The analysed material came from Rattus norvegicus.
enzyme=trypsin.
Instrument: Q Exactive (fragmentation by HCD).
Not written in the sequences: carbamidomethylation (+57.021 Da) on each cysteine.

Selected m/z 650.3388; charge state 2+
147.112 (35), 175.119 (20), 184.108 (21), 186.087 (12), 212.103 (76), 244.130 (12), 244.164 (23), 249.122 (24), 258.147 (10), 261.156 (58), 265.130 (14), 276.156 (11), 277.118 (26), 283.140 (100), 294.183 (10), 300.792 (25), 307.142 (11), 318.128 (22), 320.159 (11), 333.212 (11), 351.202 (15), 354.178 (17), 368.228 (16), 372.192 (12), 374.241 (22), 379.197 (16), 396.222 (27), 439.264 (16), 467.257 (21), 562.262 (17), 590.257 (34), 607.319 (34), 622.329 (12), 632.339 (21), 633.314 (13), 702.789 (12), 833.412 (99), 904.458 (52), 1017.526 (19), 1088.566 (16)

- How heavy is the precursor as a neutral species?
  Result 1298.663 Da; calc: (m/z − 1.00728) × 2.

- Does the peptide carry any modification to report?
  No.

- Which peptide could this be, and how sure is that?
  PNALAPEPEHPK
Estimated probability: 0.99

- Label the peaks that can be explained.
  147.112 -> y1 +K | 244.164 -> y2 +P | 607.319 -> y5 +PEH | 833.412 -> y7 +PE | 904.458 -> y8 +A | 1017.526 -> y9 +L | 1088.566 -> y10 +A | 212.103 -> b2 +PN | 283.140 -> b3 +A | 396.222 -> b4 +L | 467.257 -> b5 +A | 265.130 -> b3-H2O | 379.197 -> b4-NH3 | 184.108 -> a2 | 368.228 -> a4 | 439.264 -> a5 | 186.087 -> int(NA) | 590.257 -> int(PEPEH)

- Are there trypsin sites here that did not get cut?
  No site was missed.

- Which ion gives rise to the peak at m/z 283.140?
  You are looking at b3 at m/z 283.140, which corresponds to the first 3 residues (PNA), charge 1+.